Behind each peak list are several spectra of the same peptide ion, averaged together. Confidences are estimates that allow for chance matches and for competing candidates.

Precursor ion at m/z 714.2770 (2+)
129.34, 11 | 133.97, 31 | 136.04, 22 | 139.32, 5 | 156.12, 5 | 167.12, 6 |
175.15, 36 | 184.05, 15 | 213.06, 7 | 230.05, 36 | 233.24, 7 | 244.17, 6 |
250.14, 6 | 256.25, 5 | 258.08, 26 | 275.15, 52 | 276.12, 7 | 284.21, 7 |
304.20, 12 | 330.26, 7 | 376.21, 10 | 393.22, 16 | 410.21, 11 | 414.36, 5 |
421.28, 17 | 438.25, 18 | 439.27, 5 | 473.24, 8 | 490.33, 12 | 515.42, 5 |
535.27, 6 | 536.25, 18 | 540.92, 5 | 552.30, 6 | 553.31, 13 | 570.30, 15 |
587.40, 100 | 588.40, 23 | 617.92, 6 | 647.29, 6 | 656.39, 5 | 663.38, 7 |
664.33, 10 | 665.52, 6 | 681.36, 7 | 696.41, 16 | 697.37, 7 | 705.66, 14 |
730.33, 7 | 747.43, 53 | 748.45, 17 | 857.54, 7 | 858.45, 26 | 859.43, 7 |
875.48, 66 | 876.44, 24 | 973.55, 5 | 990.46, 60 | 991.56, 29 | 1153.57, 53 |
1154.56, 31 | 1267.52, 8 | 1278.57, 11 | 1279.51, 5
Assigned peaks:
mz,ion
136.04,imm(Y)
175.15,y1
258.08,b2-17
275.15,b2
304.20,y2
410.21,a3
421.28,b3-17
438.25,b3
439.27,b3 M+1
473.24,y3-17
490.33,y3
535.27,b4-18
536.25,b4-17
553.31,b4
570.30,y4-17
587.40,y4
588.40,y4 M+1
663.38,b5-18
664.33,b5-17
681.36,b5
705.66,prec-18(2+)
730.33,y5-17
747.43,y5
748.45,y5 M+1
857.54,y6-18
858.45,y6-17
859.43,y6-17 M+1
875.48,y6
876.44,y6 M+1
973.55,y7-17
990.46,y7
991.56,y7 M+1
1153.57,y8
1154.56,y8 M+1
1267.52,y9
Sequences that fit:
- C(+57.02)NYDQC(+57.02)PWER, 99%
Theoretical neutral mass: 1426.5394 Da; Intensity explained: 75%; Stretches of unproven order: none

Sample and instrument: The origin of the sample is Zea mays. Fragmented using HCD. MS2 resolution: low (0.5 m/z tolerance).